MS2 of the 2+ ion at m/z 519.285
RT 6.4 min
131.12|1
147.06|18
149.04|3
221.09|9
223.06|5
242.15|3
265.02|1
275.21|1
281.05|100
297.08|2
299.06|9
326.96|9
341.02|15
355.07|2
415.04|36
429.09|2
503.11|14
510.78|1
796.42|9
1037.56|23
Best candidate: LQSTAFDKK
Conf.: very likely, 90%
Other candidates: none found
Modified residues: none
Elemental formula: C46H76N12O15
Share of listed intensity explained: 14%
Backbone bonds with an ion: 2 of 8
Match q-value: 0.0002
Measured neutral mass: 1036.555 Da
Order not shown by the fragments: L1-Q2, S3-D7
Fragment assignments: 275.21: y2, 796.42: y7, 242.15: b2, 510.78: prec-NH3^2, 1037.56: prec

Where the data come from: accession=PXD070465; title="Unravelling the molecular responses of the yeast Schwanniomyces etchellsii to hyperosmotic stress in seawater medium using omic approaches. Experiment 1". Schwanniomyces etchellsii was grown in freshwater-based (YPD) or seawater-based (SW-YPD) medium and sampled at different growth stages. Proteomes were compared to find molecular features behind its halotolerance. Digested with trypsin. Tandem mass spectra were obtained on TripleTOF 6600+.